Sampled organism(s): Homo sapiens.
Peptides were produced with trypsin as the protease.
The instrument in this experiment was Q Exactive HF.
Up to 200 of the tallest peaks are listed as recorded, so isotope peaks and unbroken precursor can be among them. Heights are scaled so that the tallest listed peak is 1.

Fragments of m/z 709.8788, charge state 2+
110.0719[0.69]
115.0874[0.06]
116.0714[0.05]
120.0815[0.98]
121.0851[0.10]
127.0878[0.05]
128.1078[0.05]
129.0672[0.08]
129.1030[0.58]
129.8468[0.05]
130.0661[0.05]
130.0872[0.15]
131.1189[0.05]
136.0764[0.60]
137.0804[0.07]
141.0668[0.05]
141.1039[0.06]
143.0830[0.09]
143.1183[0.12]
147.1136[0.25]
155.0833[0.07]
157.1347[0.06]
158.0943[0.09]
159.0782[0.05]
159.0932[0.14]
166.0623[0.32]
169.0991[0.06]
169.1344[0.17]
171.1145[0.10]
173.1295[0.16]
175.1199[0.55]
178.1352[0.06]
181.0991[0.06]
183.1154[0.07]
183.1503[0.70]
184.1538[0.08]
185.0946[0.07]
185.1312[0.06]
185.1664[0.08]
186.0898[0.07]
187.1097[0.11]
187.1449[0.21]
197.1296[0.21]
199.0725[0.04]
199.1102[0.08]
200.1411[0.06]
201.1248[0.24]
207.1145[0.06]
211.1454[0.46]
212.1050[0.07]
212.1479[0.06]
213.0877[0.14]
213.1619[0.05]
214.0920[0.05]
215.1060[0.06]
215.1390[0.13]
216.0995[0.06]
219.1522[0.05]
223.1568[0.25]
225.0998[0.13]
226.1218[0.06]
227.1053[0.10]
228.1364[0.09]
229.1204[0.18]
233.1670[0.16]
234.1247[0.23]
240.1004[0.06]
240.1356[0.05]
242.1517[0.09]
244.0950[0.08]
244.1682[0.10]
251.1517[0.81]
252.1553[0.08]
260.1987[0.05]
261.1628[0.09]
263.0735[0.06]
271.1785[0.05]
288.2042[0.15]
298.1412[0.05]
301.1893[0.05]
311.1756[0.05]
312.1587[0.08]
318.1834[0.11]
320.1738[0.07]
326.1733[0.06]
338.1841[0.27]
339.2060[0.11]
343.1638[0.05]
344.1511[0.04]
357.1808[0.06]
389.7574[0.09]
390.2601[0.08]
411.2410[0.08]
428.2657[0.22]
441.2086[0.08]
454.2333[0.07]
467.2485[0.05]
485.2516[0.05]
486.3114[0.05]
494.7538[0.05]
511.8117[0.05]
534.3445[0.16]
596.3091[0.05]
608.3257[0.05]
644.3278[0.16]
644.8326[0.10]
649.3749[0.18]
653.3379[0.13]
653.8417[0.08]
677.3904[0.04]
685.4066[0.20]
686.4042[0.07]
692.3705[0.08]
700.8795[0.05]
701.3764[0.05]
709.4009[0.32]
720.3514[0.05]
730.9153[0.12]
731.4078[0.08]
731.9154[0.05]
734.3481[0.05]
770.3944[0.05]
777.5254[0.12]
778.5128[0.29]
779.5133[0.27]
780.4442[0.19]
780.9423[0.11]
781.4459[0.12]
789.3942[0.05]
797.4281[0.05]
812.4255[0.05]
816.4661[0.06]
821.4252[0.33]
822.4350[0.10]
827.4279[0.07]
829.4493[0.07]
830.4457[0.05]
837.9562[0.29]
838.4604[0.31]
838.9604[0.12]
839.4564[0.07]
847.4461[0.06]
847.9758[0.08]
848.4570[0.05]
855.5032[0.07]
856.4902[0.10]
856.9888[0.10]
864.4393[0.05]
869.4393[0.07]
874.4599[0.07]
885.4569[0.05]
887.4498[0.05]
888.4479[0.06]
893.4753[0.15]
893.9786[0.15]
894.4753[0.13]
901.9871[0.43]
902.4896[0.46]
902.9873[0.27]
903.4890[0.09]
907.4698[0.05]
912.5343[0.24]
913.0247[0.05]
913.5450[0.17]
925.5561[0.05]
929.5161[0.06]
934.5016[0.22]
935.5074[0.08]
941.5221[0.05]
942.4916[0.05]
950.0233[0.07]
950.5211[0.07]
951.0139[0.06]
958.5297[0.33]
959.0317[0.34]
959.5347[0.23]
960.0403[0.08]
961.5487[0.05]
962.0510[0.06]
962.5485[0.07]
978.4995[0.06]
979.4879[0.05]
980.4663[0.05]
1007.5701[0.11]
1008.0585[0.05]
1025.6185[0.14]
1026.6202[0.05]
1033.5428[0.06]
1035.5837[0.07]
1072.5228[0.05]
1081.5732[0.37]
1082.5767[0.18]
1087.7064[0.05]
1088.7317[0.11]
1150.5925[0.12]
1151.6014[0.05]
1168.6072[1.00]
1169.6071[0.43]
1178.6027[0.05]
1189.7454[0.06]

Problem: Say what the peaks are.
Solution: 110.0719 imm. H | 120.0815 imm. F | 121.0851 imm. F+i | 158.0943 y1-NH3 | 175.1199 y1 | 223.1568 a2 | 251.1517 b2 | 252.1553 b2+i | 271.1785 y2-NH3 | 288.2042 y2 | 318.1834 internal FLG | 320.1738 b3-H2O | 338.1841 b3 | 467.2485 b4-H2O | 485.2516 b4 | 534.3445 y4 | 644.3278 y11-H2O(2+) | 644.8326 y11-H2O(2+)+i | 649.3749 y5 | 653.3379 y11(2+) | 653.8417 y11(2+)+i | 700.8795 p-H2O(2+) | 701.3764 p-H2O(2+)+i | 770.3944 b7 | 821.4252 y7 | 822.4350 y7+i | 934.5016 y8 | 935.5074 y8+i | 1081.5732 y9 | 1082.5767 y9+i | 1150.5925 y10-H2O | 1151.6014 y10-H2O+i | 1168.6072 y10 | 1169.6071 y10+i

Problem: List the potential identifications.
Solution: LHSFLGDDVFLR (99%)